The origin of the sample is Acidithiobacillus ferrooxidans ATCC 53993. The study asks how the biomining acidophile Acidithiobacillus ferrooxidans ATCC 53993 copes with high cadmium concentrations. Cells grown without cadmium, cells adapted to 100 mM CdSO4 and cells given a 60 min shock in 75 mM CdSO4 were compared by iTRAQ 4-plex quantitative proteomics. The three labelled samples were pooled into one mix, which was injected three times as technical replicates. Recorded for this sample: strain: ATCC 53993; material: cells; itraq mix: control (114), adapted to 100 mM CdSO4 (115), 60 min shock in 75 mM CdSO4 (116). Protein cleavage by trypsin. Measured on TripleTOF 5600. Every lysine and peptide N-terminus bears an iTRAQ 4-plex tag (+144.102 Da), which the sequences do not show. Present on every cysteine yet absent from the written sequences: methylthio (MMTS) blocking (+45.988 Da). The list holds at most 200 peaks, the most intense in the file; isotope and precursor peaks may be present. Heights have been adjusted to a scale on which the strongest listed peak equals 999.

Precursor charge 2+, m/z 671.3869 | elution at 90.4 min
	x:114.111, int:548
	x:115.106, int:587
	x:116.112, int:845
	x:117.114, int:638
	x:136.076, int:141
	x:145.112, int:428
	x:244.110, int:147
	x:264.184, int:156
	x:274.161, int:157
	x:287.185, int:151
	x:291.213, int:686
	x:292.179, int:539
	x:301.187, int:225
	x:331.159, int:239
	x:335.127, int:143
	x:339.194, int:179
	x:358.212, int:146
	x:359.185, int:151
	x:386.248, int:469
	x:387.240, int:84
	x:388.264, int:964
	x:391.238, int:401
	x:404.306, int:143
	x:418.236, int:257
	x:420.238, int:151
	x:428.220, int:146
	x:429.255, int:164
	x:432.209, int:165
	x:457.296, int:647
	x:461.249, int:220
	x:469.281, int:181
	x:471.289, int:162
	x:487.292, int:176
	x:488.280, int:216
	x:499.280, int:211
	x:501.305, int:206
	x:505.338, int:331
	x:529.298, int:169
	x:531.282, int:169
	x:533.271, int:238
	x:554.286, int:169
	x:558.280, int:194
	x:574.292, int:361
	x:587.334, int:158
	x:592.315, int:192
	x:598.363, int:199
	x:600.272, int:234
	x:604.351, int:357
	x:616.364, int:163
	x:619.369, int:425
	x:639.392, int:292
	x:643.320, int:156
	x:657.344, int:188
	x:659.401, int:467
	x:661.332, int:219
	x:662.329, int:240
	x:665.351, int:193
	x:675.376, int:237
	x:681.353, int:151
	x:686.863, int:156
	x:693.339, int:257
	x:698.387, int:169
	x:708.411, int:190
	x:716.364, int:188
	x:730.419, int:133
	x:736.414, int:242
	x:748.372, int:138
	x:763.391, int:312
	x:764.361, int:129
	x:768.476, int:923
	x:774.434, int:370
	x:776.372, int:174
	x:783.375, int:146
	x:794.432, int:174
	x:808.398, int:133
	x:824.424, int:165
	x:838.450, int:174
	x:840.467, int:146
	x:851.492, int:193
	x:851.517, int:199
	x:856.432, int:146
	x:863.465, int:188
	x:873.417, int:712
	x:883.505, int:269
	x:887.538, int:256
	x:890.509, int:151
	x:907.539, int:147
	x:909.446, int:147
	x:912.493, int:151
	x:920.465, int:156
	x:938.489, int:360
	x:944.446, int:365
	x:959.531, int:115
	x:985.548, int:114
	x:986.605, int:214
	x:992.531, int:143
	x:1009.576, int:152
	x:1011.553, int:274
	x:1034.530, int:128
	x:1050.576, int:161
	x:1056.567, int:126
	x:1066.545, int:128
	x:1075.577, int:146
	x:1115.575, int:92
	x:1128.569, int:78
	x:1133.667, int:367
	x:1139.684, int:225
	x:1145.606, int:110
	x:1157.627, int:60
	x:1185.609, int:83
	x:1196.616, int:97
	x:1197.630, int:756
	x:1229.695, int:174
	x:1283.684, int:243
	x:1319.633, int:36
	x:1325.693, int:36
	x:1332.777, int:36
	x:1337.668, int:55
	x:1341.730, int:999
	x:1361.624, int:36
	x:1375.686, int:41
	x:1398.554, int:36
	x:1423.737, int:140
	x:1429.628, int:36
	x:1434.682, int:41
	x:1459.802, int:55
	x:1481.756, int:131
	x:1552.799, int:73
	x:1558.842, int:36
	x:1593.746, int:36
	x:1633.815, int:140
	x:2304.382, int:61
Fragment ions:
ion	m/z
y1+	291.21
y2+	404.31
y3+	505.34
y6+	838.45
b1+	292.18
b4+	619.37
b7+	938.49
y7-CH4SO+	887.54
y8-CH4SO+	986.61
b5-H2O+	748.37
b7-H2O+	920.47
a1+	264.18
precursor-CH4SO++	639.39
tag ion	145.11
tag reporter	114.11
tag reporter	115.11
tag reporter	116.11
tag reporter	117.11
Possible sequences:
* FVIDM[+15.9949]ATLK: 90%
Formula: C56[13C]6H104N12[15N]2O16S
Error: -1.9 ppm
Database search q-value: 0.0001
Residues whose order the peaks leave open: V2-I3, M5-A6